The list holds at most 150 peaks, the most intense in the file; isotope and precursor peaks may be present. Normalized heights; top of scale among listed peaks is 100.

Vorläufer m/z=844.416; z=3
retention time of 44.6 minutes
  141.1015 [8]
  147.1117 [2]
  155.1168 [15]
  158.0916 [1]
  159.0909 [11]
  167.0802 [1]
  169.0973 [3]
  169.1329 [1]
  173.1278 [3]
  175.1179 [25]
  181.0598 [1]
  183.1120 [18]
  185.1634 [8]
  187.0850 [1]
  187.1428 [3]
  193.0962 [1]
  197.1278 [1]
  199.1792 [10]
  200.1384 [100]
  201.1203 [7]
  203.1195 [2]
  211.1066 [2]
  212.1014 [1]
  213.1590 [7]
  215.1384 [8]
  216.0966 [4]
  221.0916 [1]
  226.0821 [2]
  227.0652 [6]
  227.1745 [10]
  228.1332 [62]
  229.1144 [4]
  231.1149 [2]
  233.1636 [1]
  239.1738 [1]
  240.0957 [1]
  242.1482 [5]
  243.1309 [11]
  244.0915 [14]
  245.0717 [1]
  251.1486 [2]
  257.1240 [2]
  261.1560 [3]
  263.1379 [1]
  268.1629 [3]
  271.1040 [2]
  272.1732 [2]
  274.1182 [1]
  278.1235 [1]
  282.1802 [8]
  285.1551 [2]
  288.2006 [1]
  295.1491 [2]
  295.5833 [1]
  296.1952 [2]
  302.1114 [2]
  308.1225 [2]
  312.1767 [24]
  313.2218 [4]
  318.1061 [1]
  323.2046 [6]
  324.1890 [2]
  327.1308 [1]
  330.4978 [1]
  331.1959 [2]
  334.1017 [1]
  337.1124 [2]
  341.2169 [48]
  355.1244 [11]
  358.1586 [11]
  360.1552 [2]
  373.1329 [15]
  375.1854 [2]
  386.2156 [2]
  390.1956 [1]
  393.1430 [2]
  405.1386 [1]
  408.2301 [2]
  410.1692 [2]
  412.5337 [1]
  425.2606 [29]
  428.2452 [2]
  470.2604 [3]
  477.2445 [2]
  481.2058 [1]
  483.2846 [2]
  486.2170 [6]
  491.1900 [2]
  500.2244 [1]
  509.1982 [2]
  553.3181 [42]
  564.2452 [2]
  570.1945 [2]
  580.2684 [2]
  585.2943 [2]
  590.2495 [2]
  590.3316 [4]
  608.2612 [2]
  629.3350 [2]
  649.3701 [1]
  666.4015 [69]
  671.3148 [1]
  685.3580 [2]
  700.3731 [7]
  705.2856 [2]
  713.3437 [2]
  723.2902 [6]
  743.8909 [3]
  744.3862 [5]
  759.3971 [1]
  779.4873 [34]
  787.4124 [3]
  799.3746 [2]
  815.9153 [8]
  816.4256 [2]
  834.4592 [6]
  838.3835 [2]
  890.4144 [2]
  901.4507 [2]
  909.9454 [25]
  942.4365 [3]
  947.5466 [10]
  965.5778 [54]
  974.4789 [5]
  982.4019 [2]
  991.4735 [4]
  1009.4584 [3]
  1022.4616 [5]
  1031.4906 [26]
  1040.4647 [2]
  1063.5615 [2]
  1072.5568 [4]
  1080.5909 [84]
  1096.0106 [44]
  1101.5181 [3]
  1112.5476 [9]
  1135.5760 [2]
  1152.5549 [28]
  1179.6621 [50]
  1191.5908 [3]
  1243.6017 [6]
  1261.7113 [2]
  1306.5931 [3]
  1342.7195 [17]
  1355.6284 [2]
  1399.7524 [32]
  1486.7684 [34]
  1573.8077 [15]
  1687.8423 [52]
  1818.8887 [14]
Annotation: 175.12 [y1 +R]; 312.18 [y2 +H]; 425.26 [y3 +L]; 553.32 [y4 +Q]; 666.40 [y5 +L]; 779.49 [y6 +I]; 483.28 [y7(2+) +W]; 1080.59 [y8 +D]; 1179.66 [y9 +V]; 590.33 [y9(2+)]; 1342.72 [y10 +Y]; 1399.75 [y11 +G]; 700.37 [y11(2+)]; 1486.77 [y12 +S]; 743.89 [y12(2+)]; 1573.81 [y13 +S]; 787.41 [y13(2+)]; 815.92 [y14(2+) +G]; 1687.84 [y15 +G]; 1818.89 [y16 +M]; 909.95 [y16(2+)]; 1031.49 [y18(2+) +DQ]; 1096.01 [y19(2+) +E]; 1152.55 [y20(2+) +I]; 228.13 [b2 +NL]; 341.22 [b3 +I]; 470.26 [b4 +E]; 713.34 [b6 +DQ]; 158.09 [y1-NH3]; 295.15 [y2-NH3]; 408.23 [y3-NH3]; 649.37 [y5-NH3]; 1063.56 [y8-NH3]; 211.11 [b2-NH3]; 323.20 [b3-H2O]; 324.19 [b3-NH3]; 200.14 [a2]; 313.22 [a3]; 193.10 [internal GY-CO]; 199.18 [internal LI-CO]; 215.14 [internal IE-CO]; 216.10 [internal DQ-CO]; 221.09 [internal GY]; 227.17 [internal LI]; 242.15 [internal LQ]; 243.13 [internal IE]; 244.09 [internal DQ]; 251.15 [internal LH]; 263.14 [internal YV]; 274.12 [internal DW-CO]; 302.11 [internal DW]; 308.12 [internal SGY]; 355.12 [internal EDQ-H2O]; 358.16 [internal IED]; 373.13 [internal EDQ]; 486.22 [internal IEDQ]; 564.25 [internal YVDW]; 159.09 [imm. W]; 744.39 [y12(2+) 13C]
Plausible peptides: {"NLIEDQMGGSSGYVDWILQLHR": "99%"}
Modifications: none
Theoretical neutral mass: 2530.2275 Da
Matched intensity: 77%
Bonds covered: 19 of 21
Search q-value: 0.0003
Source protein: Protein transport protein SEC24 A (SEC24A, Q9SFU0)
Position in protein: 1012-1033
Protein's organism: Arabidopsis thaliana
Residues whose order the peaks leave open: N1-L2, D5-Q6

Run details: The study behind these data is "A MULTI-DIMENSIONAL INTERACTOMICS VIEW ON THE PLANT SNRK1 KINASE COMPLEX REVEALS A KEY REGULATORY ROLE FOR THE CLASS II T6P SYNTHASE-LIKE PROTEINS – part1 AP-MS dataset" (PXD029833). Source species: Arabidopsis thaliana. The digest was prepared with trypsin.